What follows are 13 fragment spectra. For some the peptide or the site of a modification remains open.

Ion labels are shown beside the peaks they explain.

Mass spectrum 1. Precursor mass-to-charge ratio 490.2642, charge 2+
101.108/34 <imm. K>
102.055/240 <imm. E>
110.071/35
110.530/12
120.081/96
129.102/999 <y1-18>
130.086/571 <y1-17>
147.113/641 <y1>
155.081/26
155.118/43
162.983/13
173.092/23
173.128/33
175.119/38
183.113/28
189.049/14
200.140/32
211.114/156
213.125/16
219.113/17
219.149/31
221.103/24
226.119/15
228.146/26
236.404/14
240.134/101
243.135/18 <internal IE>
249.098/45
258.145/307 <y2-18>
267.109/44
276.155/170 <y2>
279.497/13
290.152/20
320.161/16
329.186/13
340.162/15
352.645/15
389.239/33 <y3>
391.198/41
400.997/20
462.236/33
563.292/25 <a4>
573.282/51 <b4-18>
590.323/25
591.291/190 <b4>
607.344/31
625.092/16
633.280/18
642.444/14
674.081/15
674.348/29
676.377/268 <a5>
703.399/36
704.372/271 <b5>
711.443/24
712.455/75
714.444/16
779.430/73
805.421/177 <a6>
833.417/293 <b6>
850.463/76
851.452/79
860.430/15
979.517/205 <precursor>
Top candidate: E[Methyl]YRQIEK (confidence 45%); alternatively EYR[Methyl]QIEK (confidence 35%); alternatively AREFSLEK (confidence 5%)

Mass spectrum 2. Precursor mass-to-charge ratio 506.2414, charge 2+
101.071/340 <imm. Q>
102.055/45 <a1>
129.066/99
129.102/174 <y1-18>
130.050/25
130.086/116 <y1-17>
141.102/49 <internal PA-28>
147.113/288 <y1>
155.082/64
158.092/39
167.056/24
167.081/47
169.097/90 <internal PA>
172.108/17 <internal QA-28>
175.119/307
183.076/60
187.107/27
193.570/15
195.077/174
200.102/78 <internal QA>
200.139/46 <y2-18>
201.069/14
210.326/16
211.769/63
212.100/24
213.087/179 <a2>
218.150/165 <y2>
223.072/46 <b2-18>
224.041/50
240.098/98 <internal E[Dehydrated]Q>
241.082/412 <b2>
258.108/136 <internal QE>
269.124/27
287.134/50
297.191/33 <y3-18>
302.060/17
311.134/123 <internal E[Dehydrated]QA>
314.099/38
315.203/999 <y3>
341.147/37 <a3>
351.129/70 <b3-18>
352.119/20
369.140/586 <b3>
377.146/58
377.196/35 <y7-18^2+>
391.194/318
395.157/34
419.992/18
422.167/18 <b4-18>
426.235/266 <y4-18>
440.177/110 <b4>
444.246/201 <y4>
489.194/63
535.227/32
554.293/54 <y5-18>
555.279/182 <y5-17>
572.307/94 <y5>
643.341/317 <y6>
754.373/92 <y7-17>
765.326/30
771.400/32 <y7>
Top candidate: EE[Dehydrated]QAQEPAK (confidence 50%); alternatively E[Dehydrated]EQAQEPAK (confidence 35%)
Protein: Dihydrolipoyllysine-residue acetyltransferase component of pyruvate dehydrogenase complex (pdhC, P21883)

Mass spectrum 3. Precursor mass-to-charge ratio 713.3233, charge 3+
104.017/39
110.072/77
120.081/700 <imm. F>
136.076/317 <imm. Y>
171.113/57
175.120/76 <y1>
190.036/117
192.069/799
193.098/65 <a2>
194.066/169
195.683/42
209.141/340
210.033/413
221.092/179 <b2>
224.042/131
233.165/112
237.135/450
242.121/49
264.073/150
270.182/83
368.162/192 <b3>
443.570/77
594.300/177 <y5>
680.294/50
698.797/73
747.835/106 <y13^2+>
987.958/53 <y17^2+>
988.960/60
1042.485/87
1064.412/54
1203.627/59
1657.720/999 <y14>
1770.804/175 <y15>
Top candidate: YGFIYVDRDNEGN[Deamidated]GTFNR (confidence 75%); alternatively YGFIYVDRDN[Deamidated]EGNGTFNR (confidence 10%)
Protein: Aryl-phospho-beta-D-glucosidase BglH (bglH, P40740)

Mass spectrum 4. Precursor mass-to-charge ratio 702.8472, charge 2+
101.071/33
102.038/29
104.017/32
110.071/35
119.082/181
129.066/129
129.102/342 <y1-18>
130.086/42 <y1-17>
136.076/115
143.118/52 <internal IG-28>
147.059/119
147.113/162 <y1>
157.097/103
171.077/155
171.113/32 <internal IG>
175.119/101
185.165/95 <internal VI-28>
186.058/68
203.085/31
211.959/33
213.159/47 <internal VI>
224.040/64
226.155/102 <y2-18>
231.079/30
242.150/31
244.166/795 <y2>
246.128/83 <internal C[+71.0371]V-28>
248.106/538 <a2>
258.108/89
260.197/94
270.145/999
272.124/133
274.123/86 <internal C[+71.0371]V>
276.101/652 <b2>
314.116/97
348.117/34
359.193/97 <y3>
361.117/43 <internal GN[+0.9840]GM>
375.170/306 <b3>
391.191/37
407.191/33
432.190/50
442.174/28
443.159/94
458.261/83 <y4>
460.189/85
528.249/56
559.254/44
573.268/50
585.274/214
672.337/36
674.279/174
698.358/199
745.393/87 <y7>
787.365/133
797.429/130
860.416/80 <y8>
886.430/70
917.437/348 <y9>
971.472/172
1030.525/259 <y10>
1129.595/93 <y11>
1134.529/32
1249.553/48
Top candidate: TC[+71.0371]VIGN[+0.9840]GMVVDPK (confidence 90%)
Protein: Adenylosuccinate synthetase (purA, P29726)

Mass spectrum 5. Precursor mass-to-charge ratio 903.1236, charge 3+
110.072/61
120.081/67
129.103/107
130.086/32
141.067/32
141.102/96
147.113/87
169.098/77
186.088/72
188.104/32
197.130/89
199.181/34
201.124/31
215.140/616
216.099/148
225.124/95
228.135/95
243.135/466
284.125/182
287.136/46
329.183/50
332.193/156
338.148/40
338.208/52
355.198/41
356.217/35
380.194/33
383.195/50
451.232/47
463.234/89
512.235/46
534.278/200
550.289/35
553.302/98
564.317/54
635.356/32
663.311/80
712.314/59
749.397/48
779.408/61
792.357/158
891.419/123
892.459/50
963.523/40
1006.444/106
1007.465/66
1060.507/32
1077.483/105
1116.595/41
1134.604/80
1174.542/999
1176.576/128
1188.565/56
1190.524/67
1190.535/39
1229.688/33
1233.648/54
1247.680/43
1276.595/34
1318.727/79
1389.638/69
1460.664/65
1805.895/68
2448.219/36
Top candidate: no reliable match

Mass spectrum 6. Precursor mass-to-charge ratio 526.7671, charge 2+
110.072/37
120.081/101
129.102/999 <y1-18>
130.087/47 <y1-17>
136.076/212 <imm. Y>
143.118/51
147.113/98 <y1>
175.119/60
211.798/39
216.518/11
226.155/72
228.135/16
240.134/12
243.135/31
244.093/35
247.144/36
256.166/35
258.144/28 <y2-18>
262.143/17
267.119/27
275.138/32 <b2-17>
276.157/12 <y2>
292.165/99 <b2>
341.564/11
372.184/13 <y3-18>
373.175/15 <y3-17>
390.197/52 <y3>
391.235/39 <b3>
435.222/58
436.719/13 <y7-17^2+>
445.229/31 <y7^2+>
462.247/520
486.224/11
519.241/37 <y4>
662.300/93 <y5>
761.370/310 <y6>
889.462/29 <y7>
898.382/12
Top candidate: YKVE[Methyl]ENEK (confidence 85%)
Formula: C46H73N11O17; Bond coverage: 7 of 7; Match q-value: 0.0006; Protein: Phosphoglucosamine mutase (glmM, O34824)

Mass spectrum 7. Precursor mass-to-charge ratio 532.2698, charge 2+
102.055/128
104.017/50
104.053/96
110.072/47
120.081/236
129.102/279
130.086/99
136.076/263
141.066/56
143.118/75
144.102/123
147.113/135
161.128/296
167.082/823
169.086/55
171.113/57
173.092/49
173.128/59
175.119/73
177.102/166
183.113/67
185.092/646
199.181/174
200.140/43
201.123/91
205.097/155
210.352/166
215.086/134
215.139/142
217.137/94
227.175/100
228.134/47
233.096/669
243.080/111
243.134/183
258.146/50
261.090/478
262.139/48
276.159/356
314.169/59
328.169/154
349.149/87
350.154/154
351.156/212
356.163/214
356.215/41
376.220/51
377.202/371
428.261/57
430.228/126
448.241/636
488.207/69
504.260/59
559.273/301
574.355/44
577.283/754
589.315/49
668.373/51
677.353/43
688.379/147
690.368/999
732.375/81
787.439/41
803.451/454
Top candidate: no confident match

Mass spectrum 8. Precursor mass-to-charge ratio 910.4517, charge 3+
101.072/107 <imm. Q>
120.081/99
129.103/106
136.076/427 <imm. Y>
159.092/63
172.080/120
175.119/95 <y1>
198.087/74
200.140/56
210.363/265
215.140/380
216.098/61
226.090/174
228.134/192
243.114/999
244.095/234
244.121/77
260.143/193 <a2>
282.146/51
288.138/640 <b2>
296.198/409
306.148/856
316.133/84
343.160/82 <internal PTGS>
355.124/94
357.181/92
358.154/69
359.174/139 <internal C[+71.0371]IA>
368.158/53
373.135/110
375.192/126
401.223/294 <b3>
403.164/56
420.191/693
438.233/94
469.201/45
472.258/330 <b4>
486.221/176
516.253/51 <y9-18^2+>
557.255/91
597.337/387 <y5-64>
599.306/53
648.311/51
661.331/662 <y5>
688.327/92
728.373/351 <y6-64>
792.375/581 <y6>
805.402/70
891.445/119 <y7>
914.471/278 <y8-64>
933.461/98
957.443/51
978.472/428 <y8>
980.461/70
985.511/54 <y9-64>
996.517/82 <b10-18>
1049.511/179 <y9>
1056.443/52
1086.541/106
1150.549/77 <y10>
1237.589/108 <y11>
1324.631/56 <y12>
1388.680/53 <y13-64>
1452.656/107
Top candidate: LC[+71.0371]IAPTGSISYVQSSTASVMPIM[+15.9949]ER via the M+1 peak (confidence 85%)
Protein: Ribonucleoside-diphosphate reductase subunit alpha (nrdE, P50620)

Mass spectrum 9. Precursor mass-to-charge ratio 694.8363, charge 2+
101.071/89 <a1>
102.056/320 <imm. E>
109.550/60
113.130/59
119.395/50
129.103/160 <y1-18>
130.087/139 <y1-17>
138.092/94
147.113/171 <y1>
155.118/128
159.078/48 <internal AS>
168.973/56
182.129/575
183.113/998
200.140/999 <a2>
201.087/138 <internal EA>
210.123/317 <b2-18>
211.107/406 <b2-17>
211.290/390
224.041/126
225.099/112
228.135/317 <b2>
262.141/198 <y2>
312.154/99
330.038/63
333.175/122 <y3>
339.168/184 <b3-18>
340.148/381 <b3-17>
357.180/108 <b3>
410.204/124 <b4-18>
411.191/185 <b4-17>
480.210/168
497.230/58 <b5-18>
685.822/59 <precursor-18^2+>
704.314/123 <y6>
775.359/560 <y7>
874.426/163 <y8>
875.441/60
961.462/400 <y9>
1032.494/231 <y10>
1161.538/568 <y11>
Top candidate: QVEASVANNE[Methyl]ADK (confidence 85%)
Formula: C56H93N17O24; Bond coverage: 9 of 12; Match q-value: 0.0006; Protein: Small ribosomal subunit protein bS20 (rpsT, P21477)

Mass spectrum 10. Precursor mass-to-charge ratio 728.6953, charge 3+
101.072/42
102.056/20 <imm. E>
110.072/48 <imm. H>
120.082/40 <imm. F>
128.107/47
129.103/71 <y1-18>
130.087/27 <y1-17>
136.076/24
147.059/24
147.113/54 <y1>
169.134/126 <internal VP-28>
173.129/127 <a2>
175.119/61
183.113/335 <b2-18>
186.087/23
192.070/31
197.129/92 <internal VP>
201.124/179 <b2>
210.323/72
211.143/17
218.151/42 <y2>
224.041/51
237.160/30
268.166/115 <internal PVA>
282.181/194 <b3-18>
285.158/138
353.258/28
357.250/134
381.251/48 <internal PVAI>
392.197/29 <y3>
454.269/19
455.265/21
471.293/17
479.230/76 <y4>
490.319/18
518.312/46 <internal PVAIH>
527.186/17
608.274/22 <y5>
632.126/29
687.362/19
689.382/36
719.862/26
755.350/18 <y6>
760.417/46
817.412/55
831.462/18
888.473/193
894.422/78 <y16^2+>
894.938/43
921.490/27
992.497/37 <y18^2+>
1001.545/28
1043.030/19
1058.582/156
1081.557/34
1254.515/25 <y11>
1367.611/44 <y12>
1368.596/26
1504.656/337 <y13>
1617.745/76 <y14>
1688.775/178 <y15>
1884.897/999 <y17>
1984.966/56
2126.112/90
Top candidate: VTVPVAIHLDH[+15.9949]GSSFESC[+71.0371]AK (confidence 35%)

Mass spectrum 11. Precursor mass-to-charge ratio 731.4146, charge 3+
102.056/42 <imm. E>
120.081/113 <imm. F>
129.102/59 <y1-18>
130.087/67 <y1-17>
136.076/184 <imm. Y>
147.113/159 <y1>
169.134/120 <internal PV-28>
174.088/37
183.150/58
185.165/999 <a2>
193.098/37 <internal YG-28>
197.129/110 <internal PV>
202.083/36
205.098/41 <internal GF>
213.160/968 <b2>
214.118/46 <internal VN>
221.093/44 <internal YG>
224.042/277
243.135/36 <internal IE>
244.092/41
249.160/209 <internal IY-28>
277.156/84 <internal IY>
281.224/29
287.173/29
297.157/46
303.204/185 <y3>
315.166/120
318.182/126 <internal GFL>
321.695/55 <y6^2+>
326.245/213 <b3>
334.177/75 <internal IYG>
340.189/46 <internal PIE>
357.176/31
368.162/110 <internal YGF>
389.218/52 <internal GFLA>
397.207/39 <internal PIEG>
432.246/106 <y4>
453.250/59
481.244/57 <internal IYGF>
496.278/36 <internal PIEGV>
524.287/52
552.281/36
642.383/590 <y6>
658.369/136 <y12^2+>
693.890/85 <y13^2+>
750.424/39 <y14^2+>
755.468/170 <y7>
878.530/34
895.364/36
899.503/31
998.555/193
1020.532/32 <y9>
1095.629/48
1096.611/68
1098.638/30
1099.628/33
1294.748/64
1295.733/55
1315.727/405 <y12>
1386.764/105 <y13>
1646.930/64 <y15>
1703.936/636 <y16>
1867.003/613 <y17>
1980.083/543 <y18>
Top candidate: LVIYGFLAPVVNELPIEGVK, carrying a sodium ion in place of a proton (+21.982 Da) at an undetermined site (confidence 90%)
Protein: Iron-sulfur cluster assembly protein SufD (sufD, O32165)

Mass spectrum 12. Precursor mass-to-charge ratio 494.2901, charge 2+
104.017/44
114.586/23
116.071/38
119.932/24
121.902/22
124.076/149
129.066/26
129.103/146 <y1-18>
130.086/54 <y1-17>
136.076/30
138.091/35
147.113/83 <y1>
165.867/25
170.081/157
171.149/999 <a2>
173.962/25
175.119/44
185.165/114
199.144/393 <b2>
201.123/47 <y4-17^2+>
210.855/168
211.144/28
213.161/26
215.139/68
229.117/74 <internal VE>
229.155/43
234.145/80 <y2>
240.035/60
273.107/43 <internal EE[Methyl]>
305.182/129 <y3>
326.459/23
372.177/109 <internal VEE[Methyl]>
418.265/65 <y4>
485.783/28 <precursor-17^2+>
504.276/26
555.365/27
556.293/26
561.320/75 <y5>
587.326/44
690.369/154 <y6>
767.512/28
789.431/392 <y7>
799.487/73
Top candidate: VVVEE[Methyl]IASK (confidence 85%)
Formula: C44H78N10O15; Bond coverage: 7 of 8; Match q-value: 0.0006; Protein: Large ribosomal subunit protein uL10 (rplJ, P42923)

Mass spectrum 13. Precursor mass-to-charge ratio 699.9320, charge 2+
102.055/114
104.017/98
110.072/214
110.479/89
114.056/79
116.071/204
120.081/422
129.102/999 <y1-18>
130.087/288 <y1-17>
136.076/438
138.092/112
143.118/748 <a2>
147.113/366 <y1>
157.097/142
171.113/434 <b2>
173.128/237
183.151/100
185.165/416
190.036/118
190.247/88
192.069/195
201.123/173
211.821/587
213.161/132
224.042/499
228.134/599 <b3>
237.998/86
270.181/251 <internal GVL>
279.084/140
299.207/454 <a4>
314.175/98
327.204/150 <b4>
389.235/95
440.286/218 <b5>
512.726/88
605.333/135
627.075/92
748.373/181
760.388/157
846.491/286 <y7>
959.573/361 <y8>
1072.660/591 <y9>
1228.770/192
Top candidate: AVGVLIE[Methyl]DVLTKK (confidence 50%); alternatively AVGVLIED[Methyl]VLTKK (confidence 30%)

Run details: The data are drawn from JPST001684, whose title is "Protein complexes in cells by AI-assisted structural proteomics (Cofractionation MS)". Organism(s): Bacillus subtilis subsp. subtilis str. 168. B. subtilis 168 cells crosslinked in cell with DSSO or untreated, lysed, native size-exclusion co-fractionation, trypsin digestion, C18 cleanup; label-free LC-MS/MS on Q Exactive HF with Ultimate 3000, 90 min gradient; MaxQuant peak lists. Digestion was done with trypsin.